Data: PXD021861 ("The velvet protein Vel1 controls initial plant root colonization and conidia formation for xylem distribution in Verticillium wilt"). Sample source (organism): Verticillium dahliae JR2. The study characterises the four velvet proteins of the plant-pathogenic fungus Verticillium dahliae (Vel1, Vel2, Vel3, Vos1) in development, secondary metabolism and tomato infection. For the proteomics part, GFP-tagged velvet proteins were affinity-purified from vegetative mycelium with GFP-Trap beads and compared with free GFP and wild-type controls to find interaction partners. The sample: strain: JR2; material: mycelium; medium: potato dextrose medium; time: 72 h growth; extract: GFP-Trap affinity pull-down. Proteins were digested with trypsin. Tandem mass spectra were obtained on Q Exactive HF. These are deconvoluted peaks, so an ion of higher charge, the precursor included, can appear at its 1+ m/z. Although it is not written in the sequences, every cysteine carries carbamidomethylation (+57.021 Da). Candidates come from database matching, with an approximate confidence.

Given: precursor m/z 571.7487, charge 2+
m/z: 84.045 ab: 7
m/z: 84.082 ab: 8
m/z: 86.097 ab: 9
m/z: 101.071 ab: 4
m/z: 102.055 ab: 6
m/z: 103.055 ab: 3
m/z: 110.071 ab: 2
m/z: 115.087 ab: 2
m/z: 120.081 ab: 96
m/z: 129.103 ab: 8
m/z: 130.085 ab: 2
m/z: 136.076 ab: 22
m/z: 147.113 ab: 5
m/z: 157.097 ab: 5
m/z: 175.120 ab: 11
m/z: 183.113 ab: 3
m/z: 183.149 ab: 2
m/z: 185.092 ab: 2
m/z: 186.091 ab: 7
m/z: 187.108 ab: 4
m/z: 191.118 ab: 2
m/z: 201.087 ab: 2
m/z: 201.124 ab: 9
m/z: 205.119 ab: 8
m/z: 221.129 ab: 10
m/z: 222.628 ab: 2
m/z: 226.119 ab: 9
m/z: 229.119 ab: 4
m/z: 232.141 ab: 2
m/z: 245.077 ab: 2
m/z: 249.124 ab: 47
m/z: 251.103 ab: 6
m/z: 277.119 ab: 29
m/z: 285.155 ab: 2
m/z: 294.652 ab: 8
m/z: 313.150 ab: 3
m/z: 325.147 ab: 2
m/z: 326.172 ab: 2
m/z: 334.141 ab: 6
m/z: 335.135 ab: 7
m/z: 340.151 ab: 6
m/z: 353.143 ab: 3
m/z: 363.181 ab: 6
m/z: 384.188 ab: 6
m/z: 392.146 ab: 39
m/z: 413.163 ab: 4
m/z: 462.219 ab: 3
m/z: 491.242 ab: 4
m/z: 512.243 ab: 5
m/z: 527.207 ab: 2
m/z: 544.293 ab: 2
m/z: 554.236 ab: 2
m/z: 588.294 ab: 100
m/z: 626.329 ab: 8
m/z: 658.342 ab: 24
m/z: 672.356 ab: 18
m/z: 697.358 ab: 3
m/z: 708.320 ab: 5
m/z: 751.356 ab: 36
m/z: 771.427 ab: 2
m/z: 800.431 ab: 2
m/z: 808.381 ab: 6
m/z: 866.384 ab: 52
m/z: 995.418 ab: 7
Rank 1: FEDYPQMGR
Confidence: 0.99
PTMs: none | Elemental formula: C50H71N13O16S | Theoretical neutral mass: 1141.4862 Da | Intensity explained: 68% | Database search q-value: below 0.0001 | Neutral mass: 1141.483 Da
Ion assignments:
m/z: 84.045 ab: 7 label: imm E-H2O
m/z: 84.082 ab: 8 label: none
m/z: 86.097 ab: 9 label: none
m/z: 101.071 ab: 4 label: imm Q
m/z: 102.055 ab: 6 label: imm E
m/z: 103.055 ab: 3 label: none
m/z: 110.071 ab: 2 label: none
m/z: 115.087 ab: 2 label: none
m/z: 120.081 ab: 96 label: imm F
m/z: 129.103 ab: 8 label: none
m/z: 130.085 ab: 2 label: none
m/z: 136.076 ab: 22 label: imm Y
m/z: 147.113 ab: 5 label: none
m/z: 157.097 ab: 5 label: none
m/z: 175.120 ab: 11 label: y1
m/z: 183.113 ab: 3 label: none
m/z: 183.149 ab: 2 label: none
m/z: 185.092 ab: 2 label: none
m/z: 186.091 ab: 7 label: none
m/z: 187.108 ab: 4 label: none
m/z: 191.118 ab: 2 label: none
m/z: 201.087 ab: 2 label: none
m/z: 201.124 ab: 9 label: none
m/z: 205.119 ab: 8 label: none
m/z: 221.129 ab: 10 label: none
m/z: 222.628 ab: 2 label: none
m/z: 226.119 ab: 9 label: int. PQ
m/z: 229.119 ab: 4 label: none
m/z: 232.141 ab: 2 label: y2
m/z: 245.077 ab: 2 label: int. ED
m/z: 249.124 ab: 47 label: a2
m/z: 251.103 ab: 6 label: none
m/z: 277.119 ab: 29 label: b2
m/z: 285.155 ab: 2 label: none
m/z: 294.652 ab: 8 label: y5++
m/z: 313.150 ab: 3 label: none
m/z: 325.147 ab: 2 label: none
m/z: 326.172 ab: 2 label: none
m/z: 334.141 ab: 6 label: none
m/z: 335.135 ab: 7 label: none
m/z: 340.151 ab: 6 label: none
m/z: 353.143 ab: 3 label: none
m/z: 363.181 ab: 6 label: y3
m/z: 384.188 ab: 6 label: none
m/z: 392.146 ab: 39 label: b3
m/z: 413.163 ab: 4 label: none
m/z: 462.219 ab: 3 label: none
m/z: 491.242 ab: 4 label: y4
m/z: 512.243 ab: 5 label: none
m/z: 527.207 ab: 2 label: none
m/z: 544.293 ab: 2 label: none
m/z: 554.236 ab: 2 label: none
m/z: 588.294 ab: 100 label: y5
m/z: 626.329 ab: 8 label: none
m/z: 658.342 ab: 24 label: none
m/z: 672.356 ab: 18 label: none
m/z: 697.358 ab: 3 label: none
m/z: 708.320 ab: 5 label: none
m/z: 751.356 ab: 36 label: y6
m/z: 771.427 ab: 2 label: none
m/z: 800.431 ab: 2 label: none
m/z: 808.381 ab: 6 label: none
m/z: 866.384 ab: 52 label: y7
m/z: 995.418 ab: 7 label: y8